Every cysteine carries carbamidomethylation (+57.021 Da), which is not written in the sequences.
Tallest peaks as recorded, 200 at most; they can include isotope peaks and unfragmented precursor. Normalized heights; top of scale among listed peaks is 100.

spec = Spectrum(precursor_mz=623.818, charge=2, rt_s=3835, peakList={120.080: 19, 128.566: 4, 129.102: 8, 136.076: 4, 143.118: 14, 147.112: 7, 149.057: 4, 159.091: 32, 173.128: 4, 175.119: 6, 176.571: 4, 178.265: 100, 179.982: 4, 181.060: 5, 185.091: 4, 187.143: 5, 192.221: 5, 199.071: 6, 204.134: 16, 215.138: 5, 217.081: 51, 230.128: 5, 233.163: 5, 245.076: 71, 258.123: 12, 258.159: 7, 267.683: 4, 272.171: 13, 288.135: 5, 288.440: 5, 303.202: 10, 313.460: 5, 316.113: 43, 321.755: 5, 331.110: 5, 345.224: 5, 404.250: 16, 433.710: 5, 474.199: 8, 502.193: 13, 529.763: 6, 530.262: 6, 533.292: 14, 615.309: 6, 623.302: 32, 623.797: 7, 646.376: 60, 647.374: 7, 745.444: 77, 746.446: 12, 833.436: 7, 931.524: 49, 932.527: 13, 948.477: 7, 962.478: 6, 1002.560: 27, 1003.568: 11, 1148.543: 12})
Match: DEAWVLETVGK (prob. 99%)
Modifications: none
Elemental formula: C56H87N13O19
Calculated monoisotopic mass: 1245.6241 Da
Share of listed intensity explained: 63%
Backbone bonds with an ion: 9 of 10
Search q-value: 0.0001
Precursor neutral mass: 1245.621 Da
Stretches of unproven order: D1-E2
Annotated peaks: 129.102 [y1-H2O] | 147.112 [y1] | 159.091 [W immonium] | 204.134 [y2] | 217.081 [a2] | 230.128 [int(AW-CO)] | 245.076 [b2] | 258.123 [int(AW)] | 303.202 [y3] | 316.113 [b3] | 404.250 [y4] | 474.199 [a4] | 502.193 [b4] | 533.292 [y5] | 615.309 [parent-NH3^2] | 646.376 [y6] | 647.374 [y6 M+1] | 745.444 [y7] | 746.446 [y7 M+1] | 931.524 [y8] | 932.527 [y8 M+1] | 1002.560 [y9] | 1003.568 [y9 M+1]

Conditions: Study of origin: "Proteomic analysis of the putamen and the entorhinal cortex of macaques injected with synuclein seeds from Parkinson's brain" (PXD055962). Conditions of this sample: organism: Papio (baboon). The digestion used trypsin. The spectra come from Orbitrap Fusion Lumos, and fragmentation was by HCD.